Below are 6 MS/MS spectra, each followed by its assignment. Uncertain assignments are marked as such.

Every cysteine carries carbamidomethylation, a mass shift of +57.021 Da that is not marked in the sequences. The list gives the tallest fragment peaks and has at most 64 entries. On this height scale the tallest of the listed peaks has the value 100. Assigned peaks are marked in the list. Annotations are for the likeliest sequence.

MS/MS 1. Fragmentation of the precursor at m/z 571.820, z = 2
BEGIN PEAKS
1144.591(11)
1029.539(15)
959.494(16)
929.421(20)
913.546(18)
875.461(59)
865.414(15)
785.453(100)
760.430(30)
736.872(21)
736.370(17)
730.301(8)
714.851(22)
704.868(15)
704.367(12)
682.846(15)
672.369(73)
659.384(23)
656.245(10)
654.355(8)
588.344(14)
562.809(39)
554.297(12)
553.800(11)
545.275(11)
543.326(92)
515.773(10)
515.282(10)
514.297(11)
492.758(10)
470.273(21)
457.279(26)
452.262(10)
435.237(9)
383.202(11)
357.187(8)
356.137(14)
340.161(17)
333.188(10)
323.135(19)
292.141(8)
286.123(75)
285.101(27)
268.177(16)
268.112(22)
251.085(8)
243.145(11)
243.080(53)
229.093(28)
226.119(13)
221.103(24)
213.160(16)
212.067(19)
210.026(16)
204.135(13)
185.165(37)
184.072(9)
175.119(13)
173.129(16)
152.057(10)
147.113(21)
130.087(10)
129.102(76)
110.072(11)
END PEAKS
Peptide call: no reliable match
Neutral mass: 1141.625 Da

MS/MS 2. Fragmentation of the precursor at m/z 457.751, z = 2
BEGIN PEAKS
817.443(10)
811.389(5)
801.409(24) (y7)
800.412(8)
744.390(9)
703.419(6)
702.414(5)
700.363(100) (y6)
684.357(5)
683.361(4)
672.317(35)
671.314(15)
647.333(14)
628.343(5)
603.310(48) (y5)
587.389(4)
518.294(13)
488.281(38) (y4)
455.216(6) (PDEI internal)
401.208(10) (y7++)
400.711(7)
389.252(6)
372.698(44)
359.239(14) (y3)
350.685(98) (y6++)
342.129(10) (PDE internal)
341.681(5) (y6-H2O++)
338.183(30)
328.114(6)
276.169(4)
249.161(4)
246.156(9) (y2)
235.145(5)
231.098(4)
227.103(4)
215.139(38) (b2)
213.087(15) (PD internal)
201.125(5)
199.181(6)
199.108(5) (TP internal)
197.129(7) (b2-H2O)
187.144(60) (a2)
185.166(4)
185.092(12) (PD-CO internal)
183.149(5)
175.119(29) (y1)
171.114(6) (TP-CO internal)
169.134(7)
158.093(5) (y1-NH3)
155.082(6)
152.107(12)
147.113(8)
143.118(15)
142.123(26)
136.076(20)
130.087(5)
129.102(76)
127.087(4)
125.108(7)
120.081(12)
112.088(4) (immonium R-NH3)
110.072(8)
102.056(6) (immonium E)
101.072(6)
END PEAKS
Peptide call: LTPDEIAR
Conf.: confident
Lower-ranked matches: none
Backbone bonds with an ion: 7 of 7 | Protein match: CytC3 (C7S16_7247, A0AAW9CQ79) | Neutral mass: 913.487 Da

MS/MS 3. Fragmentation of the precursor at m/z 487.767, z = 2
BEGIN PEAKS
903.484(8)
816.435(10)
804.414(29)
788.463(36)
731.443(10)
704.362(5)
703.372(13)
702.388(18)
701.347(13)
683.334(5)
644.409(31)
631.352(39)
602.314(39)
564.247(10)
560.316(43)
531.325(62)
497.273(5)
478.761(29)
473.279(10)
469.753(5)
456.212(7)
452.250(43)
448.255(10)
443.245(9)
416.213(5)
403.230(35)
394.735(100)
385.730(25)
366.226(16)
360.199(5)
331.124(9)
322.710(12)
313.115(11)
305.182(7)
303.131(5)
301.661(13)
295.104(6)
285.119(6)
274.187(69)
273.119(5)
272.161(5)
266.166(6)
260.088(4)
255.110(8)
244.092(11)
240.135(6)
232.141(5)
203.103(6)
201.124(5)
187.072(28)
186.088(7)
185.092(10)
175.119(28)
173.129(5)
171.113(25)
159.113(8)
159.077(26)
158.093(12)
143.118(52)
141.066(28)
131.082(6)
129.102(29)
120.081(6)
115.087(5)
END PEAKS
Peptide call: not identified
Neutral mass: 973.519 Da

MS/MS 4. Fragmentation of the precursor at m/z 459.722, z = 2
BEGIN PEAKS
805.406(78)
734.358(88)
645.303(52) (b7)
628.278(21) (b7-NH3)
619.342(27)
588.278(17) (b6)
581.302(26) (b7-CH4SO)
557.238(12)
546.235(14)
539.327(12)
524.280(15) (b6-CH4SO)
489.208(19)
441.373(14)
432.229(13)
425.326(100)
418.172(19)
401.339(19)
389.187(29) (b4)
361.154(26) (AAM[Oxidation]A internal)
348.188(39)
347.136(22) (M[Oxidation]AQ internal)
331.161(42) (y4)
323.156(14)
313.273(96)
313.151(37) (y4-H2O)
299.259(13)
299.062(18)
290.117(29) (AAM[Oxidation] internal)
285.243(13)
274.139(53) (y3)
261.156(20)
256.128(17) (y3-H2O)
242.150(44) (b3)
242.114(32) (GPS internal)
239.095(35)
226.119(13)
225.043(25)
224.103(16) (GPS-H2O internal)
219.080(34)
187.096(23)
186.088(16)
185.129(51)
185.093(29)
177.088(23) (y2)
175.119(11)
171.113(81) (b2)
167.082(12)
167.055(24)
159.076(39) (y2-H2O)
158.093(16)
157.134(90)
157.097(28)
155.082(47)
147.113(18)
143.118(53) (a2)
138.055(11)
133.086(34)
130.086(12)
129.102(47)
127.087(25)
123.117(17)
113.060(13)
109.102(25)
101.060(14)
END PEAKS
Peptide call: VAAM[Oxidation]AQGPSA
Conf.: fairly confident
Lower-ranked matches: none
Backbone bonds with an ion: 6 of 9 | Protein match: Phosphopantetheine adenylyltransferase (coaD, Q2T1C2) | Neutral mass: 917.429 Da

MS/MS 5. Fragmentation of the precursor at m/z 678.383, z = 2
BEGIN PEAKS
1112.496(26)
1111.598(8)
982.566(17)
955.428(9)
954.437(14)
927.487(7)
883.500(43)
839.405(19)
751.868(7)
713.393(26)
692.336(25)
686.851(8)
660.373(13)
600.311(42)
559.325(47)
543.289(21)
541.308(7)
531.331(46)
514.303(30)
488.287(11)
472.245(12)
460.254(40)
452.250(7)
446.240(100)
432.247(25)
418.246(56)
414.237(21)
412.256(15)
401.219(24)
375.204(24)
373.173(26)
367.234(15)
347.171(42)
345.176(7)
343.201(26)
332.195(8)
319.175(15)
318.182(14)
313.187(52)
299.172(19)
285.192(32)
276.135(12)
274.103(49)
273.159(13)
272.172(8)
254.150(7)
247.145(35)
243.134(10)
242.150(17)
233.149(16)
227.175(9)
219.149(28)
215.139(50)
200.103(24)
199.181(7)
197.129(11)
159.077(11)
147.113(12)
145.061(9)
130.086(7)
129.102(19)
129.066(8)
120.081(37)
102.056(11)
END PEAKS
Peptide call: no reliable match
Neutral mass: 1354.751 Da

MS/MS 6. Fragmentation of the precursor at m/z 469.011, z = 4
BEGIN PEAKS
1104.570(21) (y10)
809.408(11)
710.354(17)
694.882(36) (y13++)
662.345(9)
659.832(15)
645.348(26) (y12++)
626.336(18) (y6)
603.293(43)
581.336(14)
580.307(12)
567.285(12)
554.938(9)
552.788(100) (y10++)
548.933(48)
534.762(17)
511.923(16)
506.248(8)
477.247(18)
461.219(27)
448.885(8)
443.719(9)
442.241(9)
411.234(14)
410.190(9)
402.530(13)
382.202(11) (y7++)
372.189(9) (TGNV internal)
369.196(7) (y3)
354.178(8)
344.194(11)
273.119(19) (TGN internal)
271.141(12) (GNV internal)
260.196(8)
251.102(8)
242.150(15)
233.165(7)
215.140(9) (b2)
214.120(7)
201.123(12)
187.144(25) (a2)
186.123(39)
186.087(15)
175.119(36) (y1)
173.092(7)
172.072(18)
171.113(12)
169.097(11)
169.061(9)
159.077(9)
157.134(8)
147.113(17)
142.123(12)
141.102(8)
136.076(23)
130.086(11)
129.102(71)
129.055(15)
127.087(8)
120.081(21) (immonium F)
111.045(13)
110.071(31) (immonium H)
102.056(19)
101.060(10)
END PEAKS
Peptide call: LTGNVVGKPPFHGSIGHR
Conf.: fairly confident
Lower-ranked matches: none
Backbone bonds with an ion: 8 of 17 | Protein match: DUF2760 domain-containing protein (C7S16_4215, A0AAW9CU60) | Neutral mass: 1872.015 Da

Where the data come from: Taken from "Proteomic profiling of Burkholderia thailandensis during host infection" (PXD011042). Organisms in this study: Homo sapiens and Burkholderia thailandensis. The study applies BONCAT labelling (azidonorleucine incorporated through an engineered methionyl-tRNA synthetase, then biotin click chemistry and streptavidin enrichment) to Burkholderia thailandensis. It profiles the bacterial proteome during infection of A549 human lung epithelial cells and compares it with bacterial monoculture in LB. Input lysates and enriched eluates were analysed, with three biological replicates per condition for the quantitative comparison. For digestion, trypsin was used. The instrument used was Q Exactive.